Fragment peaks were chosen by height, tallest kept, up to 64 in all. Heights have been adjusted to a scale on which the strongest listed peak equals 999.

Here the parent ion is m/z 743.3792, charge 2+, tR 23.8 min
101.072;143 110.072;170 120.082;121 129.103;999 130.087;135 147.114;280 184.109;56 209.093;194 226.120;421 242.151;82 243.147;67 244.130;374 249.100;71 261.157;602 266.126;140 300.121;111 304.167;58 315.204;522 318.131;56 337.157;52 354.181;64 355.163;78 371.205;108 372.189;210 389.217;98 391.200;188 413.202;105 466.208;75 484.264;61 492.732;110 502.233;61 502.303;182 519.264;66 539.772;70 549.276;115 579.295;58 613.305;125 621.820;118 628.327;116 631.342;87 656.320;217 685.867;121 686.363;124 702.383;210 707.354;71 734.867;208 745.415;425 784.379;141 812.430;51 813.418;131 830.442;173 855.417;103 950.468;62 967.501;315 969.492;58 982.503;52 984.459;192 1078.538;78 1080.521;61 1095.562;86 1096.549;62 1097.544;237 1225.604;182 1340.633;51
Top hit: DKFQHQAELQNK - 0.99
Modifications: none
Formula: C64H100N20O21
Mass error: +4.5 ppm
Matched intensity: 78%
Bond coverage: 11 of 11
Observed mass: 1484.744 Da
Peak identities:
101.072;143[immonium Q] 110.072;170[immonium H] 120.082;121[immonium F] 129.103;999[y1-H2O] 130.087;135[y1-NH3] 147.114;280[y1] 184.109;56[unknown] 209.093;194[unknown] 226.120;421[b2-H2O] 242.151;82[internal-LQ] 243.147;67[y2-H2O] 244.130;374[b2] 249.100;71[unknown] 261.157;602[y2] 266.126;140[internal-QH] 300.121;111[unknown] 304.167;58[unknown] 315.204;522[unknown] 318.131;56[unknown] 337.157;52[unknown] 354.181;64[unknown] 355.163;78[unknown] 371.205;108[y3-H2O] 372.189;210[y3-NH3] 389.217;98[y3] 391.200;188[b3] 413.202;105[unknown] 466.208;75[internal-HQAE] 484.264;61[unknown] 492.732;110[b8^2] 502.233;61[b4-NH3] 502.303;182[y4] 519.264;66[b4] 539.772;70[y9-NH3^2] 549.276;115[b9^2] 579.295;58[unknown] 613.305;125[b10^2] 621.820;118[y10^2] 628.327;116[a5] 631.342;87[y5] 656.320;217[b5] 685.867;121[y11^2] 686.363;124[y11^2 13C] 702.383;210[y6] 707.354;71[unknown] 734.867;208[parent-NH3^2] 745.415;425[unknown] 784.379;141[b6] 812.430;51[y7-H2O] 813.418;131[y7-NH3] 830.442;173[y7] 855.417;103[b7] 950.468;62[y8-NH3] 967.501;315[y8] 969.492;58[unknown] 982.503;52[unknown] 984.459;192[b8] 1078.538;78[y9-NH3] 1080.521;61[b9-NH3] 1095.562;86[y9] 1096.549;62[unknown] 1097.544;237[b9] 1225.604;182[b10] 1340.633;51[unknown]

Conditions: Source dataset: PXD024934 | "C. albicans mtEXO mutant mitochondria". The sample material stems from Candida albicans. Sample conditions: material: isolated mitochondria; extract: FASP trypsin digest. Digestion enzyme: trypsin. Fragmentation: HCD; instrument: LTQ Orbitrap Elite.